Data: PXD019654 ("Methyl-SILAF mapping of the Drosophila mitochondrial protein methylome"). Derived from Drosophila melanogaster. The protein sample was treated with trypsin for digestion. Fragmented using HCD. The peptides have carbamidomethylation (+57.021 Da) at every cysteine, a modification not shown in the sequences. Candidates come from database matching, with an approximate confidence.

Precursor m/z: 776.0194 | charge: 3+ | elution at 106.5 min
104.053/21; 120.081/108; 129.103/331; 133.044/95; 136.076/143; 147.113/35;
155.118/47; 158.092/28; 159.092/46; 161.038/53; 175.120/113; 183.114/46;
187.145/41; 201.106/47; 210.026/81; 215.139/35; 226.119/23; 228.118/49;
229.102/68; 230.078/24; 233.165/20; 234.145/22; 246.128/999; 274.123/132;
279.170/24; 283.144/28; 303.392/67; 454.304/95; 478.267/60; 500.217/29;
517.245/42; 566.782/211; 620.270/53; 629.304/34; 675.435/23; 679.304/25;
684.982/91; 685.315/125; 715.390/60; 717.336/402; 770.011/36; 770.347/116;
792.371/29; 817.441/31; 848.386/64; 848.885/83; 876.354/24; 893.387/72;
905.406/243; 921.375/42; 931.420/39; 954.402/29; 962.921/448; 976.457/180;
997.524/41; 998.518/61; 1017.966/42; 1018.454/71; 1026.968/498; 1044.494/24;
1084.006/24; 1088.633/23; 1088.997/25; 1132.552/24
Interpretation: CIKDNFDWDRPSYGYFSR
Confidence in the match: 0.99
Monoisotopic mass: 2325.0273 Da; Precursor mass error: +3.9 ppm; Share of listed intensity explained: 73%; Bond coverage: 10 of 17; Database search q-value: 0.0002; Precursor neutral mass: 2325.036 Da; Order not fixed by the main ion series: C1-I2, F6-D7, W8-D9, P11-S12, G14-S17
Peaks accounted for:
104.053/21 = unknown; 120.081/108 = imm F; 129.103/331 = unknown; 133.044/95 = a1; 136.076/143 = imm Y; 147.113/35 = unknown;
155.118/47 = unknown; 158.092/28 = y1-17; 159.092/46 = imm W; 161.038/53 = unknown; 175.120/113 = y1; 183.114/46 = unknown;
187.145/41 = unknown; 201.106/47 = unknown; 210.026/81 = unknown; 215.139/35 = unknown; 226.119/23 = unknown; 228.118/49 = unknown;
229.102/68 = unknown; 230.078/24 = internal DN; 233.165/20 = unknown; 234.145/22 = unknown; 246.128/999 = a2; 274.123/132 = b2;
279.170/24 = unknown; 283.144/28 = unknown; 303.392/67 = unknown; 454.304/95 = unknown; 478.267/60 = unknown; 500.217/29 = b4-17;
517.245/42 = b4; 566.782/211 = y9^2; 620.270/53 = unknown; 629.304/34 = y5; 675.435/23 = unknown; 679.304/25 = unknown;
684.982/91 = y16^3; 685.315/125 = y16^3 13C; 715.390/60 = unknown; 717.336/402 = y11^2; 770.011/36 = precursor-18^3; 770.347/116 = precursor-17^3;
792.371/29 = y6; 817.441/31 = unknown; 848.386/64 = y13^2; 848.885/83 = y13^2 13C; 876.354/24 = b7-17; 893.387/72 = b7;
905.406/243 = y14^2; 921.375/42 = unknown; 931.420/39 = unknown; 954.402/29 = y15-17^2; 962.921/448 = y15^2; 976.457/180 = y8;
997.524/41 = unknown; 998.518/61 = unknown; 1017.966/42 = y16-18^2; 1018.454/71 = y16-17^2; 1026.968/498 = y16^2; 1044.494/24 = unknown;
1084.006/24 = unknown; 1088.633/23 = unknown; 1088.997/25 = unknown; 1132.552/24 = y9